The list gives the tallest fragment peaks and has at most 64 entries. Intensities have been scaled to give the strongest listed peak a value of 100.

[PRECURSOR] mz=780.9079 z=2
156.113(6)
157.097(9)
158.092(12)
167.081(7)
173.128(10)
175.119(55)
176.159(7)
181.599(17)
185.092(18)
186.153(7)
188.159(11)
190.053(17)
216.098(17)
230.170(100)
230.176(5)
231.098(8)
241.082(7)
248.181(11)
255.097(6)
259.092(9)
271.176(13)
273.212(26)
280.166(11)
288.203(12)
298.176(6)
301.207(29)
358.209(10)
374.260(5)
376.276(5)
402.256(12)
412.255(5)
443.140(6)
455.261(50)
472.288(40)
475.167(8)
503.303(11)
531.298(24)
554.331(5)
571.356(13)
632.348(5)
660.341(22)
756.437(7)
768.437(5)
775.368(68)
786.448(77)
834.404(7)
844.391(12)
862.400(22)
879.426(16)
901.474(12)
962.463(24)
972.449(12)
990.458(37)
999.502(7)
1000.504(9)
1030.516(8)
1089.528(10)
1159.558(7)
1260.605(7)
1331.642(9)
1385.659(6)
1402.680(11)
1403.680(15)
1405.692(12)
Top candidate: (tmt)-ATEEDSQVPSIR (confidence 99%)
Mods: a TMT 6/10/11-plex tag on the N-terminus
Explained intensity: 81%
Observed mass: 1559.801 Da
Order not fixed by the main ion series: P9-S10
Peak annotations: 175.119 [y1]; 288.203 [y2]; 472.288 [y4]; 571.356 [y5]; 786.448 [y7]; 901.474 [y8]; 1030.516 [y9]; 1159.558 [y10]; 1260.605 [y11]; 301.207 [b1]; 402.256 [b2]; 531.298 [b3]; 660.341 [b4]; 775.368 [b5]; 862.400 [b6]; 990.458 [b7]; 1089.528 [b8]; 158.092 [y1-NH3]; 271.176 [y2-NH3]; 358.209 [y3-NH3]; 455.261 [y4-NH3]; 554.331 [y5-NH3]; 768.437 [y7-H2O]; 844.391 [b6-H2O]; 972.449 [b7-H2O]; 273.212 [a1]; 374.260 [a2]; 503.303 [a3]; 632.348 [a4]; 834.404 [a6]; 962.463 [a7]; 157.097 [internal PS-CO]; 167.081 [internal PS-H2O]; 185.092 [internal PS]; 216.098 [internal SQ]; 231.098 [internal TE]; 241.082 [internal EE-H2O]; 259.092 [internal EE]; 280.166 [internal PSI-H2O]; 298.176 [internal PSI]; 475.167 [internal TEED]; 230.170 [cleaved tag]

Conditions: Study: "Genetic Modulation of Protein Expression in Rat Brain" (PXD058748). Sample species: Rattus norvegicus. Sample conditions: material: whole brain. The proteins had been digested by trypsin. Which instrument and fragmentation? Orbitrap Fusion and HCD.